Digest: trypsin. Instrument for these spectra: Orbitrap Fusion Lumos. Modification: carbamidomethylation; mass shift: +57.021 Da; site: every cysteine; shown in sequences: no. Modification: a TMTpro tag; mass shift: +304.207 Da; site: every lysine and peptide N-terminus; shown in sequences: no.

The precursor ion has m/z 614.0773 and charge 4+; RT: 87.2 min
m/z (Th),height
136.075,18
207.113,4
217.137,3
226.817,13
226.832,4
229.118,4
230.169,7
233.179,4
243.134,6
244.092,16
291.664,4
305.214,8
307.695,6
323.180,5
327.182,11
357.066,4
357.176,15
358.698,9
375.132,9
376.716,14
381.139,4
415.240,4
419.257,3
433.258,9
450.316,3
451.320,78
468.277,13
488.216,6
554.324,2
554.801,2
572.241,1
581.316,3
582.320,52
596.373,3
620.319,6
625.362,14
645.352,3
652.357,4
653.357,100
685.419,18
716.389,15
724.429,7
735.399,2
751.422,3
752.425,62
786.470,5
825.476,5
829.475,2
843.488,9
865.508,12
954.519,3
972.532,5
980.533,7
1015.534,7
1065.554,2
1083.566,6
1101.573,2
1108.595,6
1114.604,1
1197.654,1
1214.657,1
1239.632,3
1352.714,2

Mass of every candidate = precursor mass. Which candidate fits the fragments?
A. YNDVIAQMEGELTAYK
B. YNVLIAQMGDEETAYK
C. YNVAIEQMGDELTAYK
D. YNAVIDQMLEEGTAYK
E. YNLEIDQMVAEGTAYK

The answer is D.

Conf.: 99%
Explained peaks: 451.32: y1 +K, 307.70: y2^2+ +Y, 685.42: y3 +A, 786.47: y4 +T, 843.49: y5 +G, 972.53: y6 +E, 1101.57: y7 +E, 1214.66: y8 +L, 468.28: b1 +Y, 582.32: b2 +N, 653.36: b3 +A, 752.43: b4 +V, 865.51: b5 +I, 980.53: b6 +D, 1108.60: b7 +Q, 1239.63: b8 +M, 1352.71: b9 +L, 596.37: y2-18, 825.48: y5-18, 954.52: y6-18, 1083.57: y7-18, 735.40: b4-17, 554.32: a2, 625.36: a3, 724.43: a4, 229.12: int ID, 243.13: int LE, 244.09: int DQ, 357.18: int IDQ, 375.13: int DQM, 488.22: int IDQM, 136.08: Y immonium, 305.21: cleaved tag